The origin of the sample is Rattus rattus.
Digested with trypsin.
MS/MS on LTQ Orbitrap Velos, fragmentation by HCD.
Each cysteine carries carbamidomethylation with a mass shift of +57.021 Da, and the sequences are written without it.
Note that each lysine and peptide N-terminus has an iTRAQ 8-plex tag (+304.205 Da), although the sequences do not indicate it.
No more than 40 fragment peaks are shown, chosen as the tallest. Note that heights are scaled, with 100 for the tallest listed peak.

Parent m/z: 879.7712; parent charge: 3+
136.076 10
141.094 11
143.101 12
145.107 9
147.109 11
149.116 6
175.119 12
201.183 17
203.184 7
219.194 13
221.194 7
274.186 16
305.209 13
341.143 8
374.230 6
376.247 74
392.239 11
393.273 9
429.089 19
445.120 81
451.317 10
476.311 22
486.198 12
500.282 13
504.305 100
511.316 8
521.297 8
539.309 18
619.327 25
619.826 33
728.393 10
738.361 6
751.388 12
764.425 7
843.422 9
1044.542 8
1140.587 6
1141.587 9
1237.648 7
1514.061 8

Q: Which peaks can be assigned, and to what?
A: y1 +R = 175.119, y2 +V = 274.186, y4 +PE = 500.282, y6 +EV = 728.393, y7 +D = 843.422, y10 +PSL = 1140.587, y11 +P = 1237.648, y11++ = 619.327, b1 +S = 392.239, b2 +F = 539.309, b4 +PD = 751.388, b2-H2O = 521.297, a2 = 511.316, PDQ internal = 341.143, cleaved tag = 305.209, y11++ iso1 = 619.826

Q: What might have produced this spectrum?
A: SFPDQFSTGEPPSLDEVPEVR - 0.99

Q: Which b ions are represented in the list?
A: b1, b2 and b4.